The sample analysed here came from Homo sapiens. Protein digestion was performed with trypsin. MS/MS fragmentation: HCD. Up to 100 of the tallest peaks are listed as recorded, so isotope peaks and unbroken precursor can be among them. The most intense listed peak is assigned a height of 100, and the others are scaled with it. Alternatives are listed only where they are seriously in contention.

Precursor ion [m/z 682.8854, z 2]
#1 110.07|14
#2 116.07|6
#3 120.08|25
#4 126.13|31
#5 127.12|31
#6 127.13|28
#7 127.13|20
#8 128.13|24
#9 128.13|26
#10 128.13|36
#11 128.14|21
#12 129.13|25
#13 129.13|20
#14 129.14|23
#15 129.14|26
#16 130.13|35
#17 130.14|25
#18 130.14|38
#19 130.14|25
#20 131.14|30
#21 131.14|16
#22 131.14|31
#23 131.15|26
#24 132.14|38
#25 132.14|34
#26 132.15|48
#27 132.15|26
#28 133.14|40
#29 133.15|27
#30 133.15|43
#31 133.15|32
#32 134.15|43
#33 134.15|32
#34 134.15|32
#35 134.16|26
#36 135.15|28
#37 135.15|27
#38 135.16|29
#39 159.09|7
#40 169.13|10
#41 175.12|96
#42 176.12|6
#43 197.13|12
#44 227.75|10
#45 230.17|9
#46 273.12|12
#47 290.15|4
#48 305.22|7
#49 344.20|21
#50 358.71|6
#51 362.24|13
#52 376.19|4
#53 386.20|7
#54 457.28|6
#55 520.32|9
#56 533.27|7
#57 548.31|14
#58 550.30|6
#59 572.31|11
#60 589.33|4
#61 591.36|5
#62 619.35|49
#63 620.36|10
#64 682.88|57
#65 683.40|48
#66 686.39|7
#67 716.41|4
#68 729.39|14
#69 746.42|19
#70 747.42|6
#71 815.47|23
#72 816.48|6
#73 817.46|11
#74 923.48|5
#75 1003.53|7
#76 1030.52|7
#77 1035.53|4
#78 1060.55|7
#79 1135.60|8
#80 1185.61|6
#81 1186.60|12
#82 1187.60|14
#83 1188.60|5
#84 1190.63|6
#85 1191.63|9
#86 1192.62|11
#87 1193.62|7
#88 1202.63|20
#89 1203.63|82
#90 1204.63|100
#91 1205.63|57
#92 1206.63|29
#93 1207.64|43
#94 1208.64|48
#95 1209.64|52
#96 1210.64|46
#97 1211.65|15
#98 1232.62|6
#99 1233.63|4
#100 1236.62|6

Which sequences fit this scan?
{"[TMTpro]-GWAPVFLDR": "99%"}

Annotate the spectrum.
[(120.08, "imm(F)"), (126.13, "reporter ion"), (127.12, "reporter ion"), (127.13, "reporter ion"), (127.13, "reporter ion"), (128.13, "reporter ion"), (128.13, "reporter ion"), (128.13, "reporter ion"), (128.14, "reporter ion"), (129.13, "reporter ion"), (129.13, "reporter ion"), (129.14, "reporter ion"), (129.14, "reporter ion"), (130.13, "reporter ion"), (130.14, "reporter ion"), (130.14, "reporter ion"), (130.14, "reporter ion"), (131.14, "reporter ion"), (131.14, "reporter ion"), (131.14, "reporter ion"), (131.15, "reporter ion"), (132.14, "reporter ion"), (132.14, "reporter ion"), (132.15, "reporter ion"), (132.15, "reporter ion"), (133.14, "reporter ion"), (133.15, "reporter ion"), (133.15, "reporter ion"), (133.15, "reporter ion"), (134.15, "reporter ion"), (134.15, "reporter ion"), (134.15, "reporter ion"), (134.16, "reporter ion"), (135.15, "reporter ion"), (135.15, "reporter ion"), (135.16, "reporter ion"), (159.09, "imm(W)"), (175.12, "y1"), (176.12, "y1 M+1"), (273.12, "y2-NH3"), (290.15, "y2"), (305.22, "cleaved tag"), (344.20, "internal PVF"), (362.24, "b1"), (376.19, "internal FLD"), (386.20, "y3-NH3"), (457.28, "internal PVFL"), (520.32, "a2"), (533.27, "y4-NH3"), (548.31, "b2"), (550.30, "y4"), (572.31, "internal PVFLD"), (591.36, "a3"), (619.35, "b3"), (620.36, "b3 M+1"), (682.88, "precursor²⁺"), (716.41, "b4"), (729.39, "y6-NH3"), (746.42, "y6"), (747.42, "y6 M+1"), (815.47, "b5"), (816.48, "b5 M+1"), (817.46, "y7"), (1003.53, "y8")]